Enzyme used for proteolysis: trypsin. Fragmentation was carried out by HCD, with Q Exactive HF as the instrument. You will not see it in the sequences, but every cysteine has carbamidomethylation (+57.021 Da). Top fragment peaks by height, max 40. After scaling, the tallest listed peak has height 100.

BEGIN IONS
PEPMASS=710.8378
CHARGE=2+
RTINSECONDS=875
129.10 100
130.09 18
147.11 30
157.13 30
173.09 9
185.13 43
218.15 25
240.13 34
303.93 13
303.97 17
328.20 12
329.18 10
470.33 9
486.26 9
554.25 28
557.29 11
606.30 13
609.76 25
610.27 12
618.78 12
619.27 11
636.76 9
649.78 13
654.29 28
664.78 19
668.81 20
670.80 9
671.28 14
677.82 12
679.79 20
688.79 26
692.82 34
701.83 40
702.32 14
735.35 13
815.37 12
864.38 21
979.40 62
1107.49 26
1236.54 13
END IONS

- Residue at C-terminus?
  The residue is lysine (K).

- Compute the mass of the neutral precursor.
  A neutral mass of 1419.661 Da follows from (m/z − 1.00728) × 2.

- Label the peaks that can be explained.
  147.11  y(1) +K
218.15  y(2) +A
606.30  y(5) +MEQ
735.35  y(6) +E
864.38  y(7) +E
979.40  y(8) +D
1107.49  y(9) +K
554.25  y(9)^2
1236.54  y(10) +E
618.78  y(10)^2
654.29  y(11)^2 +A
185.13  b(2) +LA
557.29  b(5) +EKD
815.37  b(7) +EE
129.10  y(1)-H2O
130.09  y(1)-NH3
328.20  y(3)-H2O
329.18  y(3)-NH3
609.76  y(10)-H2O^2
157.13  a(2)
701.83  p-H2O^2
702.32  p-NH3^2

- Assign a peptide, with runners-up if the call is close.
  LAEKDEEMEQAK (confidence 0.99)

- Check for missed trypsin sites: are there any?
  Cleavage did not occur after K4; the total is 1.

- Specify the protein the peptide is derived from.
  Myosin-6 (Myh6, Q02566), residues 1578 to 1589 (shared; other genes: 1).